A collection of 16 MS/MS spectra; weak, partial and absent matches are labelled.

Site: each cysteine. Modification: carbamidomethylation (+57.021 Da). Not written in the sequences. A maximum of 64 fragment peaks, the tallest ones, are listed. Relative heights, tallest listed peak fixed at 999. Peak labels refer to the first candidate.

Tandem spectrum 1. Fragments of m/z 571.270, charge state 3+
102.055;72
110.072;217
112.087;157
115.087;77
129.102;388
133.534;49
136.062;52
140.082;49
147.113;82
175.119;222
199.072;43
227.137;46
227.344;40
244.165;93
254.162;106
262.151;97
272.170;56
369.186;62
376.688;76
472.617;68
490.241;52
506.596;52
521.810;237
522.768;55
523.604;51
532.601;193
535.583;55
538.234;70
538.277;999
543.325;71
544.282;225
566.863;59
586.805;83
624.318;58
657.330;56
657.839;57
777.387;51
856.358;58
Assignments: no ion series assigned
Best match: no peptide assigned

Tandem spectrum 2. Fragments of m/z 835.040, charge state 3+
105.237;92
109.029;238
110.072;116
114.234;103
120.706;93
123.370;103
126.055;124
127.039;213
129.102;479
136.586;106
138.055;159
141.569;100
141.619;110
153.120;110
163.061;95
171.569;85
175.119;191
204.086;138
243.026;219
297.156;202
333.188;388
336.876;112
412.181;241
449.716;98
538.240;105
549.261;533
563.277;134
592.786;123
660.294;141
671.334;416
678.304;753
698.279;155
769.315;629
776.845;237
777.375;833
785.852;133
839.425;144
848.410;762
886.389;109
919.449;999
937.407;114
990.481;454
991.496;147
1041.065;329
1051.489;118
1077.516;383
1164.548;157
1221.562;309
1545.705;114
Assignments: no ion series assigned
Best match: not identified

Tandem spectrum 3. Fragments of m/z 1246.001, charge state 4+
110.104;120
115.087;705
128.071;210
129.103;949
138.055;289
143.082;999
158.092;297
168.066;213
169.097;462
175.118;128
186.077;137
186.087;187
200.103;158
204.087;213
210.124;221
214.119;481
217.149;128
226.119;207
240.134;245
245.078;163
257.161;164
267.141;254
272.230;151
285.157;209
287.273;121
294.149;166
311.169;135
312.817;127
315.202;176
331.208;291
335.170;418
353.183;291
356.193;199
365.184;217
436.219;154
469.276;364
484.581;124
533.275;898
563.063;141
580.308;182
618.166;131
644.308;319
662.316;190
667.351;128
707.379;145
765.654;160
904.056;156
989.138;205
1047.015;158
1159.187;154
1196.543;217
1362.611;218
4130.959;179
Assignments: no ion series assigned
Best match: unassigned

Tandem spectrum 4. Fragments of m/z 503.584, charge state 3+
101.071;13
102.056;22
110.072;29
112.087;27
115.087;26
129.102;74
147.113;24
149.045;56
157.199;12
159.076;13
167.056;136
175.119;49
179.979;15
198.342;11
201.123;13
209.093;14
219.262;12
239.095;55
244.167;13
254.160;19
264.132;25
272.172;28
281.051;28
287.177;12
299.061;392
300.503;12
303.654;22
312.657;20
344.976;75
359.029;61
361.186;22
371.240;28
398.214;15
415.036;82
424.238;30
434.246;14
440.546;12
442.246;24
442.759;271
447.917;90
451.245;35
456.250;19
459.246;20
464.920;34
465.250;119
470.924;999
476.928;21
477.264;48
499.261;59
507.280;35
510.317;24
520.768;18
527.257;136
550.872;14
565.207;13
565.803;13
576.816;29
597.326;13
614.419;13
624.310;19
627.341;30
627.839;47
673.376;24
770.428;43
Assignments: y1 +R = 175.119, y2 +P = 272.172, y3 +V = 371.240, y7^2+ = 442.759, y8^2+ +E = 507.280, b2 +SA = 159.076, y2-18 = 254.160, y4-17 = 510.317, y5-17 = 673.376, y6-17 = 770.428, y7-17^2+ = 434.246, y9-17^2+ = 576.816, b4-98 = 398.214, b5-98 = 527.257, b5-98^2+ = 264.132, b6-98 = 624.310, b6-98^2+ = 312.657, b7-98^2+ = 361.186, b9-98^2+ = 520.768, prec-98^3+ = 470.924, immonium E = 102.056, immonium R-17 = 112.087
Best match: SAT(ph)REPPYRVPR - leaning or S(ph)ATREPPYRVPR - doubtful

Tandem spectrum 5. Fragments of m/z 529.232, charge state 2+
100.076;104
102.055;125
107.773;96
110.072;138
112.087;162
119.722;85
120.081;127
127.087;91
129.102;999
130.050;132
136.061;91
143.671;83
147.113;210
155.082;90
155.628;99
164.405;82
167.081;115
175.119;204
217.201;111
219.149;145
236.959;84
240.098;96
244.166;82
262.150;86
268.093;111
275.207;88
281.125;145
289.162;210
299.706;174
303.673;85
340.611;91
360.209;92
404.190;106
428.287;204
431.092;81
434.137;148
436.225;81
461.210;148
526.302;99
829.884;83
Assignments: no ion series assigned
Best match: unassigned

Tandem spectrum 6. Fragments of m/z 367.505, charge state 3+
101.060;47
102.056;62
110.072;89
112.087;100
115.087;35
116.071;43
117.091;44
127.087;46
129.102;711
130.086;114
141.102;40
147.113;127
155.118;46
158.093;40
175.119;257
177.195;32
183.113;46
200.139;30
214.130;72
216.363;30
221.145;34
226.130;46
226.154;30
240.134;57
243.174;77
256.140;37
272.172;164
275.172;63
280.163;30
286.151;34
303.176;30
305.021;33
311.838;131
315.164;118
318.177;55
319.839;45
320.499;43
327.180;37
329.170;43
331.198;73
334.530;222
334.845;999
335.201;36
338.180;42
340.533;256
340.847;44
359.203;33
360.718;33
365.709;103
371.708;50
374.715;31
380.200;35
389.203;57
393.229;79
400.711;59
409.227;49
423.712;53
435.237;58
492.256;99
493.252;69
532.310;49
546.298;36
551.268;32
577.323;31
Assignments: no ion series assigned
Best match: unknown

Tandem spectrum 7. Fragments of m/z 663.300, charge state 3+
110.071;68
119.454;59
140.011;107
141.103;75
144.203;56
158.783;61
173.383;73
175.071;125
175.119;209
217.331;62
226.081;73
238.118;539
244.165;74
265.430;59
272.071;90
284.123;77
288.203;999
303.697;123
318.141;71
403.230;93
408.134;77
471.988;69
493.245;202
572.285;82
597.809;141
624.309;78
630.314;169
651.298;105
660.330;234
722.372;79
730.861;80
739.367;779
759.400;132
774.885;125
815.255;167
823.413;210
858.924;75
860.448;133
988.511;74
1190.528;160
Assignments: no ion series assigned
Best match: unassigned

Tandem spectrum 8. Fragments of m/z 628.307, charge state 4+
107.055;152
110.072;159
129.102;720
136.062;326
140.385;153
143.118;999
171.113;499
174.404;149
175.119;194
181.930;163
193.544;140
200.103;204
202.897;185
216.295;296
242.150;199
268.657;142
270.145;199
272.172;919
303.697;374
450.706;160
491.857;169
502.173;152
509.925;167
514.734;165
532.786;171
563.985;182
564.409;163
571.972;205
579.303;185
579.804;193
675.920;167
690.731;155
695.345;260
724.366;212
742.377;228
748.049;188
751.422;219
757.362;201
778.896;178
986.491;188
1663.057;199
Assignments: no ion series assigned
Best match: unidentified

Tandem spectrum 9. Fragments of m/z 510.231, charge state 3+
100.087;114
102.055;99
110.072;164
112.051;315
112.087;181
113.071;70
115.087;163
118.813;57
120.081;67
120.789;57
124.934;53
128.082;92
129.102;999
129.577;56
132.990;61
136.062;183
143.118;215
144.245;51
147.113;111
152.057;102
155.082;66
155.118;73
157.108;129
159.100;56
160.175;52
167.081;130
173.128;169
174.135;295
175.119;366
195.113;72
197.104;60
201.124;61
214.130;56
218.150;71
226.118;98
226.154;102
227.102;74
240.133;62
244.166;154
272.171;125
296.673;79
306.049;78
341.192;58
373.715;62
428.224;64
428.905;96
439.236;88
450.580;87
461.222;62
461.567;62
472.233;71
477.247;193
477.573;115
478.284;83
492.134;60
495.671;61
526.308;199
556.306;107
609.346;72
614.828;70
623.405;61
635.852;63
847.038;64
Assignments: no ion series assigned
Best match: no reliable match

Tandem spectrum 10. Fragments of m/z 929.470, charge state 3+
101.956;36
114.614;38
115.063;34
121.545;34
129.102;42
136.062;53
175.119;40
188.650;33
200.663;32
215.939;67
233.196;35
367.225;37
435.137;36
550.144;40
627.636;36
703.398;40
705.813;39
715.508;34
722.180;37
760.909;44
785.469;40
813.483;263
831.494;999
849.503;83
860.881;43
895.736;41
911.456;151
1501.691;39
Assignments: no ion series assigned
Best match: unidentified

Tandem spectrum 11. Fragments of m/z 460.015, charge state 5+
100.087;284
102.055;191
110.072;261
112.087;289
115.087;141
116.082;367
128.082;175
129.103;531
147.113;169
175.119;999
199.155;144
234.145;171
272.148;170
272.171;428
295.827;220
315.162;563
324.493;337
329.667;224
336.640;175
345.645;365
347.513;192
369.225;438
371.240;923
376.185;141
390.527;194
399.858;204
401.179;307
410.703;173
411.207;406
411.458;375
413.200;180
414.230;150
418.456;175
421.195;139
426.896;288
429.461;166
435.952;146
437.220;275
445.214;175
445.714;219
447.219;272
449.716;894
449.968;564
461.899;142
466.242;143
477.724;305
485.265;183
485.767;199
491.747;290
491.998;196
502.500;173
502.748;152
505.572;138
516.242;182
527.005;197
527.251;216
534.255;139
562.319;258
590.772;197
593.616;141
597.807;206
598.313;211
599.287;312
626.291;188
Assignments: no ion series assigned
Best match: no confident match

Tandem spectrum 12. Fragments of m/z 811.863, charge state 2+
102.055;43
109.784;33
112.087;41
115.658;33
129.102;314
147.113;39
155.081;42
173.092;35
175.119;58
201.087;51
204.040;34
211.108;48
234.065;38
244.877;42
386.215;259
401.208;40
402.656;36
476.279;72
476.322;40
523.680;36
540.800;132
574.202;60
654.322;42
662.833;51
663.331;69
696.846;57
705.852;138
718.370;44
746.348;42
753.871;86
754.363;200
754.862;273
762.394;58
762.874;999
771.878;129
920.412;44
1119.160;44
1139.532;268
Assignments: no ion series assigned
Best match: unknown

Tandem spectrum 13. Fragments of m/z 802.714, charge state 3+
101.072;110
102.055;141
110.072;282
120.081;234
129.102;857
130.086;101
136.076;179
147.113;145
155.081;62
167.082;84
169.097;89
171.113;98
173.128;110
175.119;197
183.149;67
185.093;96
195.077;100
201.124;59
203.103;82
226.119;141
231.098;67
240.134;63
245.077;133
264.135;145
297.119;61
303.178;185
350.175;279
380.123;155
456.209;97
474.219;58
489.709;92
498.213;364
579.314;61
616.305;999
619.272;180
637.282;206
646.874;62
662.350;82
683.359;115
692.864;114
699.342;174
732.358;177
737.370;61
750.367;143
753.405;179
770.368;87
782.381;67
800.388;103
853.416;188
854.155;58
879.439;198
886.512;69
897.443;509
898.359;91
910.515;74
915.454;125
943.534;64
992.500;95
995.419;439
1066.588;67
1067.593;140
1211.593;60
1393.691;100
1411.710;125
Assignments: y1 +R = 175.119, y2 +Q = 303.178, y5 +PSE = 616.305, y7 +TT(ph) = 898.359, y8 +P = 995.419, y8^2+ = 498.213, b2 +ET = 231.098, b4 +DK = 474.219, b5 +Y = 637.282, b6 +I = 750.367, b10 = 1211.593, b12 +SL = 1411.710, y6-98 = 699.342, y6-98^2+ = 350.175, y7-98 = 800.388, y8-98 = 897.443, b4-18 = 456.209, b5-18 = 619.272, b6-18 = 732.358, b12-18 = 1393.691, a1 = 102.055, a2 = 203.103, int(PS-18) = 167.082, int(SL-28) = 173.128, int(PS) = 185.093, int(SL) = 201.124, int(PTT(ph)) = 380.123, immonium Q = 101.072, immonium F = 120.081, immonium Y = 136.076
Best match: ETDKYIKEFGSLPTT(ph)PSEQR - confident
PTMs: phosphorylation on T15 | Share of listed intensity explained: 57% | Order not shown by the fragments: E1-T2, D3-K4, K7-G10, S11-L12, T14-T15, P16-E18

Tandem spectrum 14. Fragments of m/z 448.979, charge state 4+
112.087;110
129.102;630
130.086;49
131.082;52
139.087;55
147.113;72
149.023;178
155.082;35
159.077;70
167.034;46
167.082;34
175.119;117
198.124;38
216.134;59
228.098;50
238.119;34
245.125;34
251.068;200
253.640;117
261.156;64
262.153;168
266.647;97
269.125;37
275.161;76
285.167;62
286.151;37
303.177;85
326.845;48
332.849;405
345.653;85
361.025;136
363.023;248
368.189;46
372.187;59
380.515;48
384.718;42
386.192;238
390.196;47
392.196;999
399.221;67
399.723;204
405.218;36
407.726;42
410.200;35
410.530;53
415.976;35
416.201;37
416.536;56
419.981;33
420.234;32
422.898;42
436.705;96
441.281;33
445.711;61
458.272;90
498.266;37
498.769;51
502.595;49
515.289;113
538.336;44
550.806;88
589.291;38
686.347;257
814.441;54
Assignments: y1 +K = 147.113, y3 +GG = 261.156, y3^2+ = 131.082, y4 +E = 390.196, y6 +AQ = 589.291, y7 +P = 686.347, y8 +K = 814.441, y8^2+ = 407.726, y10^2+ +SK = 515.289, y11^2+ +A = 550.806, y1-18 = 129.102, y1-17 = 130.086, y4-18 = 372.187, b5-98 = 498.266
Best match: KQATS(ph)PASKKPAQEGGK - fairly confident or KQAT(ph)SPASKKPAQEGGK - doubtful
PTMs: phosphorylation on S5 | Share of listed intensity explained: 24% | Order not shown by the fragments: K1-P6, S8-K9, A12-Q13

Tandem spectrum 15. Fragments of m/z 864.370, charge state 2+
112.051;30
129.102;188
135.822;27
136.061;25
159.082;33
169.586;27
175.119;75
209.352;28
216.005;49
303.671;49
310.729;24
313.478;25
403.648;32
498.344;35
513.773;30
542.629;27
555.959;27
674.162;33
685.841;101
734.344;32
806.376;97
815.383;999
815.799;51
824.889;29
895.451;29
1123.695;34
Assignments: no ion series assigned
Best match: unidentified

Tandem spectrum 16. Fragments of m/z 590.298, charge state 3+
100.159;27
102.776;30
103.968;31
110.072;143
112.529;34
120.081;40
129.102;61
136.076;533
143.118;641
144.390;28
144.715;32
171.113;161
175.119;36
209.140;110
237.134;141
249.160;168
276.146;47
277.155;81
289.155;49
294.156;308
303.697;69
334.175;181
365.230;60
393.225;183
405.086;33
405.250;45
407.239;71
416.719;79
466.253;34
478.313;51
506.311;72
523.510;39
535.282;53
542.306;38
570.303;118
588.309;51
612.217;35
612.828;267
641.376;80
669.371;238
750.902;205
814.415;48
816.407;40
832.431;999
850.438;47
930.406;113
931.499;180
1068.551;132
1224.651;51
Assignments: y1 +R = 175.119, y7 = 930.406, b2 +AV = 171.113, b3 +Y = 334.175, b10^2+ = 542.306, y5-98 = 588.309, y7-98 = 832.431, y7-98^2+ = 416.719, y8-98 = 931.499, y8-98^2+ = 466.253, y9-98 = 1068.551, y11-98 = 1224.651, y11-98^2+ = 612.828, y12-98^2+ = 669.371, y13-98^2+ = 750.902, a2 = 143.118, int(VH-28) = 209.140, int(VH) = 237.134, int(YI-28) = 249.160, int(YI) = 277.155, int(GVH) = 294.156, int(GVHV) = 393.225, int(IGVH) = 407.239, immonium H = 110.072, immonium F = 120.081, immonium Y = 136.076
Best match: AVYIGVHVPFSKES(ph)R - tentative or AVYIGVHVPFS(ph)KESR - tentative

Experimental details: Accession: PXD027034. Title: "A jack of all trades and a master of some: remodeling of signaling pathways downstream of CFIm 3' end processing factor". Organism of origin: Homo sapiens. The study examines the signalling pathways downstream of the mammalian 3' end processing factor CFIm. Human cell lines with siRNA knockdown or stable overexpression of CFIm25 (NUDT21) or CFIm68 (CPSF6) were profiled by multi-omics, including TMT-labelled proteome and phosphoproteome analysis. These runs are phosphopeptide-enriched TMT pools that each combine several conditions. Recorded on Q Exactive HF.